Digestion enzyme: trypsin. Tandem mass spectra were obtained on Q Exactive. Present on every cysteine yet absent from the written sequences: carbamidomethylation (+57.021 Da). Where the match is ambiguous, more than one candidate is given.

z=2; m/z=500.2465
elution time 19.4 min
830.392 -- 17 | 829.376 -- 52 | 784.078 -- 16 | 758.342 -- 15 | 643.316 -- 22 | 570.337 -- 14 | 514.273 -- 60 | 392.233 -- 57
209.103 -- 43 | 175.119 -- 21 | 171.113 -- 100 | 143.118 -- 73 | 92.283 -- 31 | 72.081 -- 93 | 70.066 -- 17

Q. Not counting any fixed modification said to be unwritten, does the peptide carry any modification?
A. The answer is no.

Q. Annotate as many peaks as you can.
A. 175.119 = y1 +R | 514.273 = y4 +PNQ | 643.316 = y5 +E | 758.342 = y6 +D | 829.376 = y7 +A | 171.113 = b2 +VA | 143.118 = a2 | 70.066 = Imm-P | 72.081 = Imm-V

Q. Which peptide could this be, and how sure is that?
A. VAADEPNQR, 99%

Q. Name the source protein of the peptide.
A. Uncharacterized protein (THAPSDRAFT_9795, B8CCB3, Thalassiosira pseudonana), residues 220 to 228.

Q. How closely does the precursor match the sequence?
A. Compared with the calculated m/z (500.2463), the error amounts to +0.3 ppm.

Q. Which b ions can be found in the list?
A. b2.